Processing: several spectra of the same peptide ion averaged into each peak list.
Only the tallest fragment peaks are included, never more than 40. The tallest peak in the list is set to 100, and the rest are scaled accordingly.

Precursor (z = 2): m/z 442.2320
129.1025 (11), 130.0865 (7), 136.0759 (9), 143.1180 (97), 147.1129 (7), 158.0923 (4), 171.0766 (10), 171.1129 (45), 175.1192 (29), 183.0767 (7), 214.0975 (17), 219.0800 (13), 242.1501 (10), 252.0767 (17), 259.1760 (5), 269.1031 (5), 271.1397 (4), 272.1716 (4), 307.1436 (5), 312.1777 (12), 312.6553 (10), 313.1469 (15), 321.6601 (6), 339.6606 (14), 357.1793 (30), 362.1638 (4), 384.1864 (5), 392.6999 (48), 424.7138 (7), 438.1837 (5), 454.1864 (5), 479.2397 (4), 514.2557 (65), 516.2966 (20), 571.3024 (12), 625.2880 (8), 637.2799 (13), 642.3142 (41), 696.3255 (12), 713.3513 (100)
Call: GIAQAMHR 99%
PTMs: none
Calculated mass: 882.4494 Da
Share of listed intensity explained: 65%
Protein: Enoyl-[acyl-carrier-protein] reductase [NADH] FabI (fabI, P0AEK4)
Residues: 23-30
Residues the ladder does not order: G1-I2, A5-M6
Peak annotations: 143.1180 a2, 158.0923 y1-NH3, 171.1129 b2, 175.1192 y1, 242.1501 b3, 269.1031 MH internal, 271.1397 AQA internal, 312.1777 y2, 313.1469 y5-NH3++, 321.6601 y5++, 357.1793 y6++, 514.2557 y4, 625.2880 y5-NH3, 642.3142 y5, 696.3255 y6-NH3, 713.3513 y6

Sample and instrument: The sample was obtained from Escherichia coli. Fragmentation type: HCD.